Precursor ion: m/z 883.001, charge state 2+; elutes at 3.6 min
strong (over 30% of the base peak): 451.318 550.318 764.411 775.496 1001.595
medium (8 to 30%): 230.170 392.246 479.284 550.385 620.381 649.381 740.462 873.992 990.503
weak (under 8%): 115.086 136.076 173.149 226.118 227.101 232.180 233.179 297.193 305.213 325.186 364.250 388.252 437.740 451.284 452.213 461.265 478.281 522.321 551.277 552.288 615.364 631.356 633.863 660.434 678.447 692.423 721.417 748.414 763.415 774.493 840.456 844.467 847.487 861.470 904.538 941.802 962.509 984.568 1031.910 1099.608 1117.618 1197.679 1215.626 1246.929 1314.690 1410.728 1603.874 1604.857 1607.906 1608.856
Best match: [TMTpro]-SSAVDPEPQVK[TMTpro]
Chance of being right: 99%
Theoretical neutral mass: 1763.9915 Da; Explained intensity: 77%; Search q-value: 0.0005; Protein: Heterochromatin protein 1-binding protein 3 (HP1BP3, Q5SSJ5); Protein's organism: Homo sapiens
Peaks accounted for:
- int. PQ, 226.12
- int. PE, 227.10
- tag ion, 305.21
- int. PQV, 325.19
- a1, 364.25
- b1, 392.25
- a2, 451.28
- y1, 451.32
- int. PEPQ, 452.21
- b2-H2O, 461.27
- b2, 479.28
- a3, 522.32
- b3, 550.32
- y2, 550.39
- b4, 649.38
- y3-H2O, 660.43
- y3, 678.45
- b5, 764.41
- y4, 775.50
- b6, 861.47
- precursor-H2O^2, 873.99
- y5, 904.54
- a7, 962.51
- y6-NH3, 984.57
- b7, 990.50
- y6, 1001.60
- y7-NH3, 1099.61
- y8-H2O, 1197.68
- b9, 1215.63
- b10, 1314.69

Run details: The sample analysed here came from Homo sapiens. Proteins were cut into peptides with trypsin. The instrument was Orbitrap Astral, and the fragmentation method was HCD.